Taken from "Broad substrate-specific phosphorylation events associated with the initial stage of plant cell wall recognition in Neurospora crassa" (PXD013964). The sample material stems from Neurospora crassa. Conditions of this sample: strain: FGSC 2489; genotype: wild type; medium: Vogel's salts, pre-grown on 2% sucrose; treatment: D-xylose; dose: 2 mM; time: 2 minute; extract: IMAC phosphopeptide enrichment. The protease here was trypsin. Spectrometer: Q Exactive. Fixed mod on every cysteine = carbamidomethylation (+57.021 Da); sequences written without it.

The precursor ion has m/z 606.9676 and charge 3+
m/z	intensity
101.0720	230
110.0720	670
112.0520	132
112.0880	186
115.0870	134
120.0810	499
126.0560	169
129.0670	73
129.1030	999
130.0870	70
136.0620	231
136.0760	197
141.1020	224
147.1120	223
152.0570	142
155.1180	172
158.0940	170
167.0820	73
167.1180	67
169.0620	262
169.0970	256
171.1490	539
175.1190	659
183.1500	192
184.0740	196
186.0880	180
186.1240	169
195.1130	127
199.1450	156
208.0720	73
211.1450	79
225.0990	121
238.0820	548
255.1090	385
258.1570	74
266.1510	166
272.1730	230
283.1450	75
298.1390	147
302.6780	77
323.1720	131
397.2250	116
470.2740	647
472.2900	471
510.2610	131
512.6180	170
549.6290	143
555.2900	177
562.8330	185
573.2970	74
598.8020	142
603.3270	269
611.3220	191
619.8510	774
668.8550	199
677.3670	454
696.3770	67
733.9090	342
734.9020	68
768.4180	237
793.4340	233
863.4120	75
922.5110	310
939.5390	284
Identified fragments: 175.1190: y1 +R; 272.1730: y2 +P; 939.5390: y8; 470.2740: y8^2; 562.8330: y10^2 +GK; 619.8510: y11^2 +N; 677.3670: y12^2 +D; 733.9090: y13^2 +L; 186.0880: b2 +GQ; 922.5110: y8-NH3; 668.8550: y12-NH3^2; 768.4180: y14-H3PO4^2; 169.0620: b2-NH3; 255.1090: b3-H3PO4; 158.0940: a2; 101.0720: Imm-Q; 112.0880: Imm-R-NH3
First choice: GQS[Phospho]LDNGKPLATERPR (prob. 99%)
Elemental formula: C72H124N25O28P
Theoretical neutral mass: 1817.8785 Da
Precursor error: +1.3 ppm
Intensity explained: 38%
Taxon: Neurospora crassa